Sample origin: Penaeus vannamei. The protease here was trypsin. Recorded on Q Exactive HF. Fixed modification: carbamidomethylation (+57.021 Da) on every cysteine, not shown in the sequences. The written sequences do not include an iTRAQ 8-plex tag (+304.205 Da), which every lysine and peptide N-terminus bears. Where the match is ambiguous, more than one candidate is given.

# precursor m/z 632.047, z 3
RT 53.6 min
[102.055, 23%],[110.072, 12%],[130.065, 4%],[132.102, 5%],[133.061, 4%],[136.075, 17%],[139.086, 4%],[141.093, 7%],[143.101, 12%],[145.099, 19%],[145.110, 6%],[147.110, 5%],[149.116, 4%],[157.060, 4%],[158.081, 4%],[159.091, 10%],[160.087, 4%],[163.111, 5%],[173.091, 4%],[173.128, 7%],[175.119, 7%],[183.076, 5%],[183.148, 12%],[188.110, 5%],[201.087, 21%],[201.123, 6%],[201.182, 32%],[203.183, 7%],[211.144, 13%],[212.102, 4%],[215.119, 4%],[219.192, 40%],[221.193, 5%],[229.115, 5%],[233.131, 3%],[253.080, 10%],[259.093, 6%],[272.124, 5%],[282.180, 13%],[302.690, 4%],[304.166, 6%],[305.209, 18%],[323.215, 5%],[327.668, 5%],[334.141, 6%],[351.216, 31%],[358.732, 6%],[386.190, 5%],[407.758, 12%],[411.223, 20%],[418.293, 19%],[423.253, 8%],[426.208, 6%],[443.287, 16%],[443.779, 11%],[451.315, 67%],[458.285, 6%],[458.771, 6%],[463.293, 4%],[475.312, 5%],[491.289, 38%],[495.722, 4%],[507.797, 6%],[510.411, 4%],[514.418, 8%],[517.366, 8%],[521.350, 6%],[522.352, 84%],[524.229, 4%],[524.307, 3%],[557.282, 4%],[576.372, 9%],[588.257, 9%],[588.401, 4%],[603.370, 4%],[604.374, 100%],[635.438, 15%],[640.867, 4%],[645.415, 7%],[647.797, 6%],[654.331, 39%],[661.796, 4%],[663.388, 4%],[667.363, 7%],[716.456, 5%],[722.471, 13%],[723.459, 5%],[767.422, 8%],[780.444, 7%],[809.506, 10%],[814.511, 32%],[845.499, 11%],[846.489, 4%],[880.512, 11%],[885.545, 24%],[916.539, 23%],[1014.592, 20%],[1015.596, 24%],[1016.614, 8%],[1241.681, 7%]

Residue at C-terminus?
Residue: lysine (K).

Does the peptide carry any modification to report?
Nope.

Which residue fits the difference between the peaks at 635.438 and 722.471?
The spacing comes out at 87.033. That corresponds to serine (S), residue mass 87.032.

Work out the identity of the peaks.
451.315: y1
522.352: y2
635.438: y3
722.471: y4
809.506: y5
491.289: b1
604.374: b2
814.511: b4
885.545: b5
1014.592: b6
1241.681: b9-H2O
463.293: a1
576.372: a2
272.124: int. AEA
282.180: int. PLA
411.223: int. PLAE
102.055: E immonium
159.091: W immonium
1015.596: b6 iso1

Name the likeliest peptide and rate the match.
WLPLAEASSLAK
P(correct): 0.99
Probably co-isolated: LVAGAEAVLIPNPGNR (3+), giving y1 175.119, b2 517.366, b3 588.401, y6 654.331, b5 716.456, b6 845.499, b7 916.539